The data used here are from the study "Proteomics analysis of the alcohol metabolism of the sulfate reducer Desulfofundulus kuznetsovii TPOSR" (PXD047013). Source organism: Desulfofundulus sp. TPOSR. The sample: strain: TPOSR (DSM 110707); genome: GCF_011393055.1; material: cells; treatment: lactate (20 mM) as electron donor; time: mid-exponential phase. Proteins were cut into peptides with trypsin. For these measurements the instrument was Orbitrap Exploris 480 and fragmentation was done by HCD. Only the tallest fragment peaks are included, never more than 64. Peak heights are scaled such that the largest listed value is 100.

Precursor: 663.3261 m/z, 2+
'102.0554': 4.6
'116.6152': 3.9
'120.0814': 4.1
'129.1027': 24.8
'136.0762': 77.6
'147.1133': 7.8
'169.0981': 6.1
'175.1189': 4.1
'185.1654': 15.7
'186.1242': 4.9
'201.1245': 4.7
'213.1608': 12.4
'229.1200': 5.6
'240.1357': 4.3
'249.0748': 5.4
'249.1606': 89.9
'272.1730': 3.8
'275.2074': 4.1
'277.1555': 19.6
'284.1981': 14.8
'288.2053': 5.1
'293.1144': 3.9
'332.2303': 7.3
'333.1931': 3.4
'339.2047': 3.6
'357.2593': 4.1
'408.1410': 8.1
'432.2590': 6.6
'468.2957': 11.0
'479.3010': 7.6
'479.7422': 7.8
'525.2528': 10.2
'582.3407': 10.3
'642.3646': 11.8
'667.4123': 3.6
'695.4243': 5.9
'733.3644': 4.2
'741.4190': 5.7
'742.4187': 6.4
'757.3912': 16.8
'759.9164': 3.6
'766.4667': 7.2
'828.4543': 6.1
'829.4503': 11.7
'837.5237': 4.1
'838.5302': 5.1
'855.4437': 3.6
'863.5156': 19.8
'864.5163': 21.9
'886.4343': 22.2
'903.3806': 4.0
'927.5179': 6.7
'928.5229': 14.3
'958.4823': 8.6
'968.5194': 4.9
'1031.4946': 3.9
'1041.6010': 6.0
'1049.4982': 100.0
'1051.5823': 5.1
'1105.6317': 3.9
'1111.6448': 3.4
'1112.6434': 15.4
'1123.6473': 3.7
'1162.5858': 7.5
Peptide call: YIYEDYFGKK - 99%
Mods: none
Precursor error: +2.8 ppm
Bond coverage: 9 of 9
Source protein: Homocitrate synthase NifV (SAMN02745219_02409, A0A1M6IT90)
Position in protein: 379-388
Measured neutral mass: 1324.638 Da
Cleavage: one end was not made by the enzyme
Order taken from the database: none
Peak assignments:
  102.0554 Imm-E
  120.0814 Imm-F
  129.1027 y1-H2O+
  136.0762 Imm-Y
  147.1133 y1+
  186.1242 internal GK
  249.1606 a2+
  275.2074 y2+
  277.1555 b2+
  293.1144 internal YE
  332.2303 y3+
  333.1931 internal FGK
  408.1410 internal YED
  479.3010 y4+
  525.2528 y8++
  642.3646 y5+
  757.3912 y6+
  886.4343 y7+
  1031.4946 y8-H2O+
  1049.4982 y8+
  1162.5858 y9+